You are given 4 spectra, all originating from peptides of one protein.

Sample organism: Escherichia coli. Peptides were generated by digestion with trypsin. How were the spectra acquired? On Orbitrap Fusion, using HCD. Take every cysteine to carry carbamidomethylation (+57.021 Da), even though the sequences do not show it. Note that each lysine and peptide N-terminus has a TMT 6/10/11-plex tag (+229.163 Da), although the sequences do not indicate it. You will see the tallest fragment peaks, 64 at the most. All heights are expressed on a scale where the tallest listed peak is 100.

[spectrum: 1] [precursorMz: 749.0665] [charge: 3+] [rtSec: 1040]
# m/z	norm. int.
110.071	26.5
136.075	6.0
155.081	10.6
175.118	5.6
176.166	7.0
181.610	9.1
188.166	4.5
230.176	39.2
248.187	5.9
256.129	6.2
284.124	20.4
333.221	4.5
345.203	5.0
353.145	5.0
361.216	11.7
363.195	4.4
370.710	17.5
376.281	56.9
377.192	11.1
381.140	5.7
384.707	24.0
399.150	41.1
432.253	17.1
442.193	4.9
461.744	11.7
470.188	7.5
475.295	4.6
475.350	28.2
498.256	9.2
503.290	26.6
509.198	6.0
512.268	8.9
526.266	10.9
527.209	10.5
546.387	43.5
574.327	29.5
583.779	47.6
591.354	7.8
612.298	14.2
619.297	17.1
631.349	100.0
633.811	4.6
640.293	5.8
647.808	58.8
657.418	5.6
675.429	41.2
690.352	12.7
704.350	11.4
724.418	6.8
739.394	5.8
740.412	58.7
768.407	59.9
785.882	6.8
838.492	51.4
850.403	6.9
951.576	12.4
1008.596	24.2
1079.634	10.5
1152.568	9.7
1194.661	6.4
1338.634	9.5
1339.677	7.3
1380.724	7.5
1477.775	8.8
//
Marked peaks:
  376.281 y1+ +K
  475.350 y2+ +V
  546.387 y3+ +A
  675.429 y4+ +E
  838.492 y5+ +Y
  951.576 y6+ +L
  1008.596 y7+ +G
  1079.634 y8+ +A
  1194.661 y9+ +D
  1380.724 y11+ +GE
  1477.775 y12+ +P
  739.394 y12++
  361.216 b1+ +M
  432.253 b2+ +A
  503.290 b3+ +A
  574.327 b4+ +A
  631.349 b5+ +G
  768.407 b6+ +H
  384.707 b6++
  461.744 b8++ +PG
  526.266 b9++ +E
  583.779 b10++ +D
  619.297 b11++ +A
  647.808 b12++ +G
  704.350 b13++ +L
  785.882 b14++ +Y
  850.403 b15++ +E
  657.418 y4-H2O+
  333.221 a1+
  475.295 a3+
  740.412 a6+
  155.081 internal PG
  284.124 internal PGE
  399.150 internal PGED
  470.188 internal PGEDA
  527.209 internal PGEDAG
  110.071 immonium H
  136.075 immonium Y
Proposed peptide: MAAAGHPGEDAGLYEAVK
Chance of being right: 99%
Alternatives: n/a

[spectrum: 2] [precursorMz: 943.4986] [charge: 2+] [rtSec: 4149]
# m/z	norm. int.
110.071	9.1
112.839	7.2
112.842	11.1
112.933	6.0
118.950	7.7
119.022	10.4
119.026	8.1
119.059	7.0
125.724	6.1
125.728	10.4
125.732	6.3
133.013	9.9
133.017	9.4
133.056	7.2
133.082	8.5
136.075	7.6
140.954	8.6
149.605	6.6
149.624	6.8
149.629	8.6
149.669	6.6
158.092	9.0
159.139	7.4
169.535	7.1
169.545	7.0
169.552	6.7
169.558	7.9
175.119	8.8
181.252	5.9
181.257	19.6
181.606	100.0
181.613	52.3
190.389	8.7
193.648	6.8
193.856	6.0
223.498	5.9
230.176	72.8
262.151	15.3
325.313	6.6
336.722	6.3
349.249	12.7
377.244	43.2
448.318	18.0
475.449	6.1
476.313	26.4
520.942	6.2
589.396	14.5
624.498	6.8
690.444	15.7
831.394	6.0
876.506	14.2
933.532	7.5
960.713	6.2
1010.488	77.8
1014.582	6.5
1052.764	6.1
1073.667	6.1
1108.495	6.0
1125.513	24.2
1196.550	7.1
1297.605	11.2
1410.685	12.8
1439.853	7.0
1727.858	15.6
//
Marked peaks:
  175.119 y1+ +R
  262.151 y2+ +S
  1010.488 y9+
  1125.513 y10+ +N(+0.98)
  1196.550 y11+ +A
  1297.605 y12+ +T
  1410.685 y13+ +I
  377.244 b1+ +F
  476.313 b2+ +V
  589.396 b3+ +I
  690.444 b4+ +T
  876.506 b6+ +AN(+0.98)
  933.532 b7+ +G
  158.092 y1-NH3+
  1108.495 y10-NH3+
  349.249 a1+
  448.318 a2+
Proposed peptide: FVITAN(+0.98)GQTVFSESR
Chance of being right: 99%
Alternatives: n/a

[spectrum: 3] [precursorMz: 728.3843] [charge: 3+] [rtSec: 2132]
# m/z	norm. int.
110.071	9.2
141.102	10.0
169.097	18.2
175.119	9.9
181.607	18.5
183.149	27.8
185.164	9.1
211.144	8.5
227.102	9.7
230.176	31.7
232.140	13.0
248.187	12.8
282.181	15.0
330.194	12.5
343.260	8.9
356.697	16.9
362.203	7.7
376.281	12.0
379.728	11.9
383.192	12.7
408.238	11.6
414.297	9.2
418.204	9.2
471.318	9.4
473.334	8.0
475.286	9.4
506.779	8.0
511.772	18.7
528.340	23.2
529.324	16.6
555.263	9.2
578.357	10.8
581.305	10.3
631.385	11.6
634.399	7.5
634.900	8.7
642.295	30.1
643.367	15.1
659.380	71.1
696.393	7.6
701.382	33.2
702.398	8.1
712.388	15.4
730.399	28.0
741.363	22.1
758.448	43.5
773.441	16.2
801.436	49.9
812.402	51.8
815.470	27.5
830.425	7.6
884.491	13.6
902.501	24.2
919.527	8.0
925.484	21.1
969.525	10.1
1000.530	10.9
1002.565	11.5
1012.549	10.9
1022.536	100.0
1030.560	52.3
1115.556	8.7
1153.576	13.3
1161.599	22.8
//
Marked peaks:
  175.119 y1+ +R
  232.140 y2+ +G
  418.204 y4+ +GE
  555.263 y5+ +H
  642.295 y6+ +S
  741.363 y7+ +V
  812.402 y8+ +A
  925.484 y9+ +I
  1022.536 y10+ +P
  511.772 y10++
  1153.576 y11+ +M
  343.260 b1+ +L
  471.318 b2+ +Q
  528.340 b3+ +G
  659.380 b4+ +M
  758.448 b5+ +V
  815.470 b6+ +G
  902.501 b7+ +S
  1030.560 b8+ +Q
  1161.599 b9+ +M
  884.491 b7-H2O+
  1012.549 b8-H2O+
  1002.565 a8+
  183.149 internal PI-CO
  211.144 internal PI
  282.181 internal PIA
  110.071 immonium H
Proposed peptide: LQGMVGSQMPIAVSHGEGR
Chance of being right: 99%
Alternatives: n/a

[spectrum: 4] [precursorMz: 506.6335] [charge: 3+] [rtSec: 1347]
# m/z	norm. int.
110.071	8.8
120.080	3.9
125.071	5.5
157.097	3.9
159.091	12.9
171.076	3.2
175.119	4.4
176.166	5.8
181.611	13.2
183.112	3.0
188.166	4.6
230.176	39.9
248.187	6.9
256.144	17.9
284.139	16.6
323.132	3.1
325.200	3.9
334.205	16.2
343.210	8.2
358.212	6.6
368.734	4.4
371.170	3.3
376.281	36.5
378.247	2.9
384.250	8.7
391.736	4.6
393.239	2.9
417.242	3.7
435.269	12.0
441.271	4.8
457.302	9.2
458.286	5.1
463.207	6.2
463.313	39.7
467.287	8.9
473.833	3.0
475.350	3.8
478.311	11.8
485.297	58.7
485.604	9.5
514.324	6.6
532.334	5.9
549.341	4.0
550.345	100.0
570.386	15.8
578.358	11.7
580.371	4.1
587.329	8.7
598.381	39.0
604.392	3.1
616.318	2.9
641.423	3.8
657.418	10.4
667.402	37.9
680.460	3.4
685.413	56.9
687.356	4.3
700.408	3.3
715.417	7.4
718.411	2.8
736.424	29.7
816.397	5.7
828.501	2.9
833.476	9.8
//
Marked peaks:
  376.281 y1+ +K
  463.313 y2+ +S
  550.345 y3+ +S
  736.424 y4+ +W
  833.476 y5+ +P
  417.242 y5++
  384.250 b2+ +PG
  485.297 b3+ +T
  598.381 b4+ +I
  685.413 b5+ +S
  532.334 y3-H2O+
  718.411 y4-H2O+
  587.329 y9-H2O++
  467.287 b3-H2O+
  580.371 b4-H2O+
  667.402 b5-H2O+
  457.302 a3+
  570.386 a4+
  657.418 a5+
  159.091 immonium W
Proposed peptide: PGTISPWSSK
Chance of being right: 99%
Alternatives: n/a

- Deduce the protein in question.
  Phosphoribosylformylglycinamidine synthase (purL, Q8XA46).

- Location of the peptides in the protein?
  PGTISPWSSK (81-90), MAAAGHPGEDAGLYEAVK (741-758), FVITANGQTVFSESR (964-978), LQGMVGSQMPIAVSHGEGR (1182-1200).

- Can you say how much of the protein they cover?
  5% of the sequence (62 out of 1295 residues).